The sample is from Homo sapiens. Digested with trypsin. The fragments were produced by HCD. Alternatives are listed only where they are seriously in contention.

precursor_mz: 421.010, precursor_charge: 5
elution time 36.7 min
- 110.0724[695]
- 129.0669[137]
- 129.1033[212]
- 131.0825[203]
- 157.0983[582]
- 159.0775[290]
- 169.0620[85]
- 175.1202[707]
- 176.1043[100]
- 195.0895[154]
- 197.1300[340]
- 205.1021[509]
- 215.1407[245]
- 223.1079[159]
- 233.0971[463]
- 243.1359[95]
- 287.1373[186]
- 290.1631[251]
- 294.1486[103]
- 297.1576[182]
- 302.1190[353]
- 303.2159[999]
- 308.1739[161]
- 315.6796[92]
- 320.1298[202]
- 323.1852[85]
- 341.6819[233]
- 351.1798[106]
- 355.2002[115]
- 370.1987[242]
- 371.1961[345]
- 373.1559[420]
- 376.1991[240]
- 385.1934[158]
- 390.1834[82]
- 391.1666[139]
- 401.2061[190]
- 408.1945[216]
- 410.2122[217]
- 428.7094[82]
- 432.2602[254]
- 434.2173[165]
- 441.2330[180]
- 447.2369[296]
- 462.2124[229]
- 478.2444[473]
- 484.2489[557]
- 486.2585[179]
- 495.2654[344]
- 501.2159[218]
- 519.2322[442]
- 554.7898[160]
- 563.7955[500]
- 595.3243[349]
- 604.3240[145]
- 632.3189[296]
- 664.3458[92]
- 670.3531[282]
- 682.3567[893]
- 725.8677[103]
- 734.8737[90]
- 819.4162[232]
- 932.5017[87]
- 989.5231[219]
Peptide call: TMSAQIEGGVHGLHSYEKR selected as M+1 (confidence 75%); alternatively TMSAQ[+0.9840]IEGGVHGLHSYEKR (confidence 15%)
Deamidation and a 13C precursor both add about 1 Da.
Protein: Inosine-5'-monophosphate dehydrogenase 1 (IMPDH1, P20839)
Peak annotations for the leading candidate:
- 110.0724[695] <imm(H)>
- 129.0669[137] <unknown>
- 129.1033[212] <int(GV-CO)>
- 131.0825[203] <int(SA-CO)>
- 157.0983[582] <int(GV)>
- 159.0775[290] <int(SA)>
- 169.0620[85] <unknown>
- 175.1202[707] <y1>
- 176.1043[100] <unknown>
- 195.0895[154] <int(HG)>
- 197.1300[340] <unknown>
- 205.1021[509] <a2>
- 215.1407[245] <int(IE-CO)>
- 223.1079[159] <unknown>
- 233.0971[463] <b2>
- 243.1359[95] <int(IE)>
- 287.1373[186] <int(SAQ)>
- 290.1631[251] <unknown>
- 294.1486[103] <unknown>
- 297.1576[182] <unknown>
- 302.1190[353] <b3-H2O>
- 303.2159[999] <y2>
- 308.1739[161] <int(HGL)>
- 315.6796[92] <unknown>
- 320.1298[202] <b3>
- 323.1852[85] <unknown>
- 341.6819[233] <y5++>
- 351.1798[106] <int(GGVH)>
- 355.2002[115] <unknown>
- 370.1987[242] <unknown>
- 371.1961[345] <int(QIE)>
- 373.1559[420] <b4-H2O>
- 376.1991[240] <y9+++>
- 385.1934[158] <unknown>
- 390.1834[82] <unknown>
- 391.1666[139] <b4>
- 401.2061[190] <y6-H2O++>
- 408.1945[216] <unknown>
- 410.2122[217] <y6++>
- 428.7094[82] <unknown>
- 432.2602[254] <y3>
- 434.2173[165] <unknown>
- 441.2330[180] <unknown>
- 447.2369[296] <y12+++>
- 462.2124[229] <unknown>
- 478.2444[473] <unknown>
- 484.2489[557] <unknown>
- 486.2585[179] <y8-H2O++>
- 495.2654[344] <y8++>
- 501.2159[218] <b5-H2O>
- 519.2322[442] <b5>
- 554.7898[160] <y9-H2O++>
- 563.7955[500] <y9++>
- 595.3243[349] <y4>
- 604.3240[145] <y10-H2O++>
- 632.3189[296] <unknown>
- 664.3458[92] <y5-H2O>
- 670.3531[282] <y12++>
- 682.3567[893] <y5>
- 725.8677[103] <y13-H2O++>
- 734.8737[90] <y13++>
- 819.4162[232] <y6>
- 932.5017[87] <y7>
- 989.5231[219] <y8>